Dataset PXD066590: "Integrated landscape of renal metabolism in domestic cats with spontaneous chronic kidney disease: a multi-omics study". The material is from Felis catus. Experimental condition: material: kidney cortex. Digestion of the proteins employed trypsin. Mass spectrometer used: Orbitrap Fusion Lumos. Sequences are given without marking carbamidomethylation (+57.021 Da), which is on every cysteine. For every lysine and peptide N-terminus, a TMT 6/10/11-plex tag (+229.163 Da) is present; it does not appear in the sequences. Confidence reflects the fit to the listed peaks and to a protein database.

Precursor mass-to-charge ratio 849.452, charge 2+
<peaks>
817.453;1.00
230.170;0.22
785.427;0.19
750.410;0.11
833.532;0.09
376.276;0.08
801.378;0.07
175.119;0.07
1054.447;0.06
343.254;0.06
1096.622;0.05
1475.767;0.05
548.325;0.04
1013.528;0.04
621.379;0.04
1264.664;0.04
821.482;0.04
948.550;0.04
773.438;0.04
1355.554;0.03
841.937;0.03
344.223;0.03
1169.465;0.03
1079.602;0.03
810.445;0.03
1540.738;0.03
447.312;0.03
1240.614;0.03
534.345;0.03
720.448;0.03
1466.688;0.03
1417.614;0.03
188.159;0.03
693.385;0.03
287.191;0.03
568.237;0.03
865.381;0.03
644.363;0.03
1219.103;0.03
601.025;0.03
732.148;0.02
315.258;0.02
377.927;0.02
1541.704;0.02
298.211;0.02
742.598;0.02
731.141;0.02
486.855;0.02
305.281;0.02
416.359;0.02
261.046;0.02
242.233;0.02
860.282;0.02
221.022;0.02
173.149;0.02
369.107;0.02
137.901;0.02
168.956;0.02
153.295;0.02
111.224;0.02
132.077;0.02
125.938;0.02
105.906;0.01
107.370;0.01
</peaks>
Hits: {"GM(+15.99)GGAMDLVSSAK": "probable"}
Modified residues: oxidation on M2
Calculated mass: 1696.8894 Da
Intensity explained: 53%
Backbone bonds with an ion: 10 of 12
Protein: Succinyl-CoA:3-ketoacid-coenzyme A transferase (OXCT1, A0ABI7Z1F6)
Observed mass: 1696.889 Da
Fragment annotation: intact tag at 230.170; b1 at 287.191; y1 at 376.276; y2 at 447.312; y3 at 534.345; y4 at 621.379; y5 at 720.448; b7-64 at 801.378; precursor-64^2 at 817.453; y6 at 833.532; b7 at 865.381; y7 at 948.550; b9-64 at 1013.528; y8 at 1079.602; y11 at 1264.664